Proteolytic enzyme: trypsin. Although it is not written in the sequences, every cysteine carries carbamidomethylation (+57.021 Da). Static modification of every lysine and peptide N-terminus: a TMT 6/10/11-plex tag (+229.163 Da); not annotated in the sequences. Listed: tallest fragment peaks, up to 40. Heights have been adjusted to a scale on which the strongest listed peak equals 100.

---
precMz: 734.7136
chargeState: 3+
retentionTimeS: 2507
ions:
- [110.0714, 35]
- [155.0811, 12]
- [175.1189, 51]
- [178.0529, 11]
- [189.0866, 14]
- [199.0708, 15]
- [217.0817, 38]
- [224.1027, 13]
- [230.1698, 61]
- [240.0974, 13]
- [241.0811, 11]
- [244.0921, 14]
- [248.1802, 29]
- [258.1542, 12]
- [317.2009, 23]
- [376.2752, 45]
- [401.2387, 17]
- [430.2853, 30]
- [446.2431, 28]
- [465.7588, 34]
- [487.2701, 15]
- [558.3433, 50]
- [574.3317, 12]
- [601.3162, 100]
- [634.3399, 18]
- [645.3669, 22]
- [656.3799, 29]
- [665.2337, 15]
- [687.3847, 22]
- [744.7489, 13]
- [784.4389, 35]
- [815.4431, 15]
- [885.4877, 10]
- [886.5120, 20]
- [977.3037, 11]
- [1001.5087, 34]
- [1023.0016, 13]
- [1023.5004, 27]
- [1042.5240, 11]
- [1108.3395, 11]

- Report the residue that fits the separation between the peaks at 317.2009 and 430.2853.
  Gap: 113.0844 | Match: leucine or isoleucine (L/I) | Residue mass: 113.0841

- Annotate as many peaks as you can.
  175.1189 y1+
574.3317 y5+
645.3669 y6+
401.2387 y7++
465.7588 y8++
601.3162 y11++
317.2009 b1+
430.2853 b2+
558.3433 b3+
687.3847 b4+
815.4431 b5+
1001.5087 b7+
784.4389 y7-NH3+
1042.5240 y9-NH3+
230.1698 whole tag

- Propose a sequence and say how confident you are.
  SLQEQADAAEERAGTLQR - 0.99

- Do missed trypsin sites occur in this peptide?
  1 skipped, after R12.

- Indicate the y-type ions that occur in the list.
  y1, y5, y6, y7, y8 and y11.